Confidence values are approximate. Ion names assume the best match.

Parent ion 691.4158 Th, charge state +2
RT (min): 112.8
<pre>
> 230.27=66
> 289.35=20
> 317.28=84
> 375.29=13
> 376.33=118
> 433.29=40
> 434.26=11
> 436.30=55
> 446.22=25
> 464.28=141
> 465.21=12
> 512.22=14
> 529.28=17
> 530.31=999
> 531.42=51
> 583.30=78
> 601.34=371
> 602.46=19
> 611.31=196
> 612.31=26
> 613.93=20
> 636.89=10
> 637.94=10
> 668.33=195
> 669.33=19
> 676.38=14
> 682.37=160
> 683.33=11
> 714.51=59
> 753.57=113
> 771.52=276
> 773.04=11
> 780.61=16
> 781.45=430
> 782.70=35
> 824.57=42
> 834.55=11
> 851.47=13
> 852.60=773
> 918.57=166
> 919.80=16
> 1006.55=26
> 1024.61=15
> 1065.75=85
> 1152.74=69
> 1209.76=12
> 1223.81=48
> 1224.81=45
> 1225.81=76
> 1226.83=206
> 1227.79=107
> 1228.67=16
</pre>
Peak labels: {"y1": 376.33, "y2": 433.29, "y3": 530.31, "y4": 601.34, "y5": 714.51, "y6": 771.52, "y7": 918.57, "y8": 1065.75, "b1": 317.28, "b2": 464.28, "b3": 611.31, "b4": 668.33, "b5": 781.45, "b6": 852.60, "b8": 1006.55, "b2-H2O": 446.22, "a2": 436.30, "a6": 824.57, "y6-H2O or a5": 753.57, "parent-H2O++": 682.37, "y2 isotope": 434.26, "b2 isotope": 465.21, "y3 isotope": 531.42, "y4 isotope": 602.46, "b3 isotope": 612.31, "b4 isotope": 669.33}
Candidates, best first:
* [TMT6plex]-SFFGLAPGK[TMT6plex] (near certain)
Chemical formula: C61[13C]8H106N12[15N]2O15
Bond coverage: 8 of 8
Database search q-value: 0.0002
Protein's organism: Paratrimastix pyriformis
Neutral mass: 1380.817 Da
Order not fixed by the main ion series: none

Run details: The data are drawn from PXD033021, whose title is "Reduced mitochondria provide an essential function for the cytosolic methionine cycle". The sample derives from Paratrimastix pyriformis. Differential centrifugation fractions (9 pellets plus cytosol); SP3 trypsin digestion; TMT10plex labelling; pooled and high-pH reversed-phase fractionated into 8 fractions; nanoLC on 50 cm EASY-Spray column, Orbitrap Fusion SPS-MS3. Sample details: material: cells; tmt channels: differential centrifugation subcellular fractions (LOPIT). Enzyme: trypsin. Which instrument and fragmentation? Orbitrap Fusion and CID. Fragments were measured at unit resolution, so match them within 0.5 m/z.